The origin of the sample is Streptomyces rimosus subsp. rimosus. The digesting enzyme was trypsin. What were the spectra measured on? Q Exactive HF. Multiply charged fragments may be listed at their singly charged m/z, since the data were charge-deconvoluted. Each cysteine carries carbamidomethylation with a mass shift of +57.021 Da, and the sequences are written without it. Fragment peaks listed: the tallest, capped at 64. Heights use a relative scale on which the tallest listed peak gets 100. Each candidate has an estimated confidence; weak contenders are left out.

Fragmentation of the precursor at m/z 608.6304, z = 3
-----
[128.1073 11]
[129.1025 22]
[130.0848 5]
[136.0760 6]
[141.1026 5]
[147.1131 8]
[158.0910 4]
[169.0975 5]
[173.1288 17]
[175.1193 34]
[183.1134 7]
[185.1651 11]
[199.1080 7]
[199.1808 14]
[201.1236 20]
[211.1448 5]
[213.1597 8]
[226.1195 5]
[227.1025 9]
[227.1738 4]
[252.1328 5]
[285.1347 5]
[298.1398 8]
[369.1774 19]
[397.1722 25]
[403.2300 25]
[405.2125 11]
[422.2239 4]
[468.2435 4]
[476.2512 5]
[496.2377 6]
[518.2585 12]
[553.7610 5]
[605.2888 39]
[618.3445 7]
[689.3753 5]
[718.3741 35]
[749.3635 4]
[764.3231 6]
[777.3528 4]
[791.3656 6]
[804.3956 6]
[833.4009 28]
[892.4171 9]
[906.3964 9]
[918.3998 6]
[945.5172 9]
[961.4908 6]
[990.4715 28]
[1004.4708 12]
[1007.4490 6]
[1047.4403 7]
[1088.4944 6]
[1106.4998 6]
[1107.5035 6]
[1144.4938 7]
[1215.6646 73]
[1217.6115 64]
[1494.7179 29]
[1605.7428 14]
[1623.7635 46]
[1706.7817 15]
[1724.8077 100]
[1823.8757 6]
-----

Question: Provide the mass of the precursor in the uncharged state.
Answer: Using (m/z − 1.00728) × 3, the mass is 1822.869 Da.

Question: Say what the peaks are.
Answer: {"y1-NH3": 158.0910, "a2": 173.1288, "y1": 175.1193, "b2-H2O": 183.1134, "b2": 201.1236, "y3": 403.2300, "y4": 518.2585, "b9++": 553.7610, "y5": 605.2888, "y6": 718.3741, "y7": 833.4009, "y8": 961.4908, "b9-H2O": 1088.4944, "y12": 1494.7179, "y13-H2O": 1605.7428, "y13": 1623.7635, "y14": 1724.8077, "prec": 1823.8757}

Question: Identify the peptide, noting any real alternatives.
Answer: VTEFRDDKDLSDIDR 99%